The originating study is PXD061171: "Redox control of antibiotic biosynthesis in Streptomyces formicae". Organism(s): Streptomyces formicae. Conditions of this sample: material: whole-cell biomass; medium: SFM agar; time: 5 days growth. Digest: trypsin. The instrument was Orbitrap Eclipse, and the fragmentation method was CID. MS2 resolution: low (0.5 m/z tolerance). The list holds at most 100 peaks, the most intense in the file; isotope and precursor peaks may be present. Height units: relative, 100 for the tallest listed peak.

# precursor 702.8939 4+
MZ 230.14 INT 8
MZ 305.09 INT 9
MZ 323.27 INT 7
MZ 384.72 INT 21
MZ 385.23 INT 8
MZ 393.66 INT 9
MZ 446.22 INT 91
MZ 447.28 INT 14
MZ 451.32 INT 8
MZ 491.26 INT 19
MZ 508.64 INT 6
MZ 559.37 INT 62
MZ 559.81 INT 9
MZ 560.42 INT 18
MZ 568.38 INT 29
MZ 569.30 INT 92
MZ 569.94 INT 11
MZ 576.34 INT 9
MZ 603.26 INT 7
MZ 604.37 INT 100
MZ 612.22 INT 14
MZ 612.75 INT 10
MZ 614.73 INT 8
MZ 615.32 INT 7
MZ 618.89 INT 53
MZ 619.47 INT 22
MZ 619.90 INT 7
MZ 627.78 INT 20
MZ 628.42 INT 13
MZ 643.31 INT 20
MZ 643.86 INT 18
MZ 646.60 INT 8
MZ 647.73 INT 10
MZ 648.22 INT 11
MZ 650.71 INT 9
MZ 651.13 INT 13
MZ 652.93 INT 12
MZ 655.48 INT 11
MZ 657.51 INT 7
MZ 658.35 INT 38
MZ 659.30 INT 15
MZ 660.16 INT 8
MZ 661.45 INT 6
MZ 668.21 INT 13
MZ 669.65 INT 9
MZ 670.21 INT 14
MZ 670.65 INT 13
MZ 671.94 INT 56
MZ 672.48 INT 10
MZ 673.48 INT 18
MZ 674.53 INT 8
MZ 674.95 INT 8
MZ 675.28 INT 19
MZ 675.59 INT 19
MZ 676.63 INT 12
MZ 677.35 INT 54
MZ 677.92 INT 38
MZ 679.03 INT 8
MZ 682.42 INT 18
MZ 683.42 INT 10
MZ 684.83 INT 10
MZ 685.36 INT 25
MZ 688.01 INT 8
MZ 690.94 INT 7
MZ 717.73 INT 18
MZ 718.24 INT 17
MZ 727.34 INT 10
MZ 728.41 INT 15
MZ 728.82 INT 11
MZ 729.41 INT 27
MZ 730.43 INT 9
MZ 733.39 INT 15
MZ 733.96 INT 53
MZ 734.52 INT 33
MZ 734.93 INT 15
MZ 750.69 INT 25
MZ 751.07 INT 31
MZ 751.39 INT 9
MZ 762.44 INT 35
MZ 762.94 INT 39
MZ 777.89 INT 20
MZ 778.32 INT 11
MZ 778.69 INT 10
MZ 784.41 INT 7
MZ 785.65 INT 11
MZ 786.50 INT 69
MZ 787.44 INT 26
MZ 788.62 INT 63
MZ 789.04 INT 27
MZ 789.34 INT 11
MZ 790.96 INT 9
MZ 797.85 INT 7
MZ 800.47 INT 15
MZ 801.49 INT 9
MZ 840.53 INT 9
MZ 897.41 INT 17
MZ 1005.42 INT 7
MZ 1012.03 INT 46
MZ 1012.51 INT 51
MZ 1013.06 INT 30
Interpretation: (tmtpro)-GPLTIPAGGSVVIGGENNAAAVLPSSR, very strong
Formula: C116[13C]7H207N33[15N]2O39; Monoisotopic mass: 2807.5466 Da; Share of listed intensity explained: 33%; Bonds covered: 13 of 26; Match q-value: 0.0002; Protein match: Putative lipoprotein (KY5_3735, A0A291QBB2); Species: Streptomyces formicae; Residues whose order the peaks leave open: G1-P2, L3-T4, P6-V11, E16-A19, P24-R27
Assignments: 230.14 (b2²⁺), 446.22 (y4), 447.28 (y4+i), 559.37 (y5), 643.31 (y13²⁺), 658.35 (y6), 659.30 (y6+i), 671.94 (y14²⁺), 673.48 (b4), 674.53 (b4+i), 728.41 (y15²⁺), 729.41 (y7), 730.43 (y7+i), 733.96 (b13²⁺), 762.94 (b14²⁺), 777.89 (y16²⁺), 786.50 (b5), 787.44 (b5+i), 790.96 (b15²⁺), 800.47 (y8), 801.49 (y8+i), 1012.51 (y22²⁺)